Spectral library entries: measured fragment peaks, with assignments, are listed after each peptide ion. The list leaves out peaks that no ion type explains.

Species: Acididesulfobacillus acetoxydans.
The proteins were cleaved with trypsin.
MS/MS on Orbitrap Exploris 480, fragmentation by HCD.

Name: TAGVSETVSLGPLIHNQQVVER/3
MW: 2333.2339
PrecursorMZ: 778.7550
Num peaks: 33
101.0712 18 Imm-Q
110.0717 29 Imm-H
145.0978 40 a2+
173.0932 46 b2+
175.1193 22 y1+
230.1145 97 b3+
244.1292 15 int GVS
268.1675 10 int LGP
301.1883 41 a4+
329.1824 20 b4+
403.2331 11 y3+
505.2611 10 y8++
628.3018 11 b7-H2O+
666.8760 39 y11++
695.3868 84 y12++
751.9203 28 y13++
752.4272 38 y13++ 13C
758.4155 14 y6+
773.0886 20 parent-NH3+++
795.4459 94 y14++
844.9795 43 y15++
872.4667 35 y7+
895.5095 61 y16++
960.0173 27 y17++
995.0388 11 y18-NH3++
995.5376 16 y18-NH3++ 13C
1003.5458 100 y18++
1009.5240 70 y8+
1081.5751 32 y20++
1122.5820 23 y9+
1332.7316 27 y11+
1389.7639 40 y12+
1589.8711 11 y14+
Confidence: 0.99

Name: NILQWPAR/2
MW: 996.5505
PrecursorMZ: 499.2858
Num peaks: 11
175.1201 12 y1+
200.1404 87 a2+
228.1352 28 b2+
242.1519 7 int LQ
326.1831 9 y3-NH3+
341.2166 5 b3+
343.2095 19 y3+
529.2894 34 y4+
640.3275 9 y5-NH3+
657.3478 41 y5+
770.4359 100 y6+
Confidence: 0.99

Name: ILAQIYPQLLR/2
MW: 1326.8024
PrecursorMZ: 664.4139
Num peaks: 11
101.0718 32 Imm-Q
136.0769 53 Imm-Y
175.1198 72 y1+
199.1823 54 a2+
227.1771 57 b2+
426.2783 31 b4+
626.4063 84 y5+
789.4570 100 y6+
902.5500 82 y7+
1030.6130 38 y8+
1101.6466 76 y9+
Confidence: 0.99